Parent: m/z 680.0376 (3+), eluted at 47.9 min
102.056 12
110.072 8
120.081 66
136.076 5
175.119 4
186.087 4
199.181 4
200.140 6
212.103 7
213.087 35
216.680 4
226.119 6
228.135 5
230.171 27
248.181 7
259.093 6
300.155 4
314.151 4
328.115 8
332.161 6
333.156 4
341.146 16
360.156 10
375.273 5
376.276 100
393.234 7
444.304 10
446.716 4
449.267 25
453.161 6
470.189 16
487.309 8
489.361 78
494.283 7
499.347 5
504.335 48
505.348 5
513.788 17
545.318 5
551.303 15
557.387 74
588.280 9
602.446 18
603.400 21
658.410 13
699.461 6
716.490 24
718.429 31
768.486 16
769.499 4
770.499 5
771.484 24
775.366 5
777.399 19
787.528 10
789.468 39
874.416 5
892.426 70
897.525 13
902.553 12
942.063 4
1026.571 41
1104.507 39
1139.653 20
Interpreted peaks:
376.28: y1+
489.36: y2+
602.45: y3+
716.49: y4+
787.53: y5+
393.23: b1+
494.28: b2+
551.30: b3+
777.40: b5+
892.43: b6+
1104.51: b8+
699.46: y4-NH3+
770.50: y5-NH3+
874.42: b6-H2O+
186.09: int. AN
200.14: int. NL-CO
213.09: int. DP
228.14: int. NL
328.12: int. DPD
333.16: int. FAN
360.16: int. PDF
102.06: imm. E
120.08: imm. F
136.08: imm. Y
230.17: intact tag
Sequences that fit:
- [TMT6plex]-YTGPEDPDFANLIK[TMT6plex] | 0.99
Cleavages seen: 11 of 13

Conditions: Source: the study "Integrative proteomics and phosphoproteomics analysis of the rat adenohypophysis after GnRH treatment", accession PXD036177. Taxon: Rattus norvegicus. Sample conditions: material: adenohypophysis; multiplexed conditions: negative control and GnRH (gonadorelin) treated. Protein cleavage by trypsin. The spectra come from Q Exactive HF, and fragmentation was by HCD.